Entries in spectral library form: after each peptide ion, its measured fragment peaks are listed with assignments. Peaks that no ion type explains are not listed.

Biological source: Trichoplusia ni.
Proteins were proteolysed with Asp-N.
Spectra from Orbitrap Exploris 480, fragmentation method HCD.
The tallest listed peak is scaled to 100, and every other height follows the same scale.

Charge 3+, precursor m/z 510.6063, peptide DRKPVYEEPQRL
'136.076': 82 <imm. Y>
'169.133': 11 <internal PV-CO>
'197.128': 12 <internal PV>
'257.161': 25 <y(4) 2+>
'293.115': 11 <internal YE>
'400.232': 40 <b(3)>
'416.261': 12 <y(3)>
'513.315': 100 <y(4)>
'568.358': 28 <a(5)>
'596.356': 19 <b(5)>
'642.359': 36 <y(5)>
'771.402': 36 <y(6)>
'934.465': 19 <y(7)>
'935.469': 21 <y(7) isotope>
Estimated confidence: near certain

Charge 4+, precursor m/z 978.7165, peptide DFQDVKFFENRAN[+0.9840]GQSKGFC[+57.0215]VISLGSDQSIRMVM
'120.081': 20 <imm. F>
'133.043': 8 <imm. C(cam)>
'150.059': 8 <y(1)>
'232.112': 9 <internal C[+57.0215]V-CO>
'235.108': 30 <a(2)>
'244.093': 12 <internal QD>
'260.107': 8 <internal C[+57.0215]V>
'263.103': 11 <b(2)>
'391.162': 13 <b(3)>
'506.189': 32 <b(4)>
'536.267': 13 <y(4)>
'605.257': 9 <b(5)>
'736.387': 16 <y(6)>
'749.359': 8 <b(12) 2+>
'806.874': 32 <b(13) 2+>
'826.054': 8 <b(21) 3+>
'826.388': 18 <b(14)-H2O 2+>
'847.415': 10 <y(7)-NH3>
'864.441': 28 <y(7)>
'880.417': 9 <b(7)>
'892.759': 7 <b(23) 3+>
'899.416': 9 <b(15) 2+>
'899.918': 18 <b(15) 2+ isotope>
'942.934': 7 <b(16) 2+>
'943.437': 9 <b(16) 2+ isotope>
'1006.981': 7 <b(17) 2+>
'1066.502': 24 <y(9)>
'1109.027': 7 <b(19) 2+>
'1123.525': 100 <y(10)>
'1150.564': 7 <y(21) 2+>
'1151.069': 12 <y(21) 2+ isotope>
'1236.607': 29 <y(11)>
'1323.641': 71 <y(12)>
'1436.718': 23 <y(13)>
'1535.799': 7 <y(14)>
Estimated confidence: very likely